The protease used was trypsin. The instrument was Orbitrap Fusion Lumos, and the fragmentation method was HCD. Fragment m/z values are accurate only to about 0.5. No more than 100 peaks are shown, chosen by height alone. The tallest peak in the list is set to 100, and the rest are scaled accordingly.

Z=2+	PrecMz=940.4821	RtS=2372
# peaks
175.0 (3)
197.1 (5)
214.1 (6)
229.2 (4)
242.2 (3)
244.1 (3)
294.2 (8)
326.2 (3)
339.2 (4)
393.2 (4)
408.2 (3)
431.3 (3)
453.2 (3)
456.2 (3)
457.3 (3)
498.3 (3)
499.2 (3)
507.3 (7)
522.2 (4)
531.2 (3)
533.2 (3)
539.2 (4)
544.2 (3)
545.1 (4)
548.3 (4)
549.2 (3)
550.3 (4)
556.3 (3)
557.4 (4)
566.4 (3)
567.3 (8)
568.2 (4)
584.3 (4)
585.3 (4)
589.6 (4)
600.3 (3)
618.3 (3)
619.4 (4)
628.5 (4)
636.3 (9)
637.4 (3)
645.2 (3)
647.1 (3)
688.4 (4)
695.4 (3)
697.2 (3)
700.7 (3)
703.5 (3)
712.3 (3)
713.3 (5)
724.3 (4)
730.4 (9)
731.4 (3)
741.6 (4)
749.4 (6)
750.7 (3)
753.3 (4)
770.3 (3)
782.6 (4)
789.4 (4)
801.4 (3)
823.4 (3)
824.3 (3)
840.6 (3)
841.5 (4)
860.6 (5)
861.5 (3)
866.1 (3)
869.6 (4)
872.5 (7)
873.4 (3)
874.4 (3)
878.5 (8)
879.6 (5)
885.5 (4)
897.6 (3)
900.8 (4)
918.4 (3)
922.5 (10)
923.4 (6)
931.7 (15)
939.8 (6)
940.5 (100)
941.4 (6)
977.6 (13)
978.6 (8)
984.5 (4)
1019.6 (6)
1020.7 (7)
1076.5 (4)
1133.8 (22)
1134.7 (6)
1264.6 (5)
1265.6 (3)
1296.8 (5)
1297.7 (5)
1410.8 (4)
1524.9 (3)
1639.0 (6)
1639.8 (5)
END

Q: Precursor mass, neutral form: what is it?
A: Taking the proton mass 1.00728 off the m/z and then multiplying by 2 gives 1878.950 Da.

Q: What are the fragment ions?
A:
y10: 1133.8
precursor-H2O++: 931.7
y8: 977.6
y5: 636.3
b6-NH3: 730.4
y2: 294.2
y8 isotope: 978.6
y7: 878.5
y4: 507.3
y10 isotope: 1134.7
y14: 1639.0
a2: 214.1
y6: 749.4
y11: 1296.8
y11 isotope: 1297.7
y14 isotope: 1639.8
y7 isotope: 879.6
y3: 393.2
b8-H2O: 885.5
y9: 1076.5
b5: 584.3
b9-H2O: 984.5
y5-NH3: 619.4
b3-NH3: 339.2
y12: 1410.8
y13: 1524.9
y5 isotope: 637.4
a5: 556.3
b2: 242.2
b4-NH3: 453.2
b5-H2O: 566.4

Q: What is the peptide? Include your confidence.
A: QLNNNYGVVEIENVFK
Match probability: 99%

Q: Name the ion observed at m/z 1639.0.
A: The signal at m/z 1639.0 corresponds to y14, namely the last 14 residues (NNNYGVVEIENVFK), charge 1+.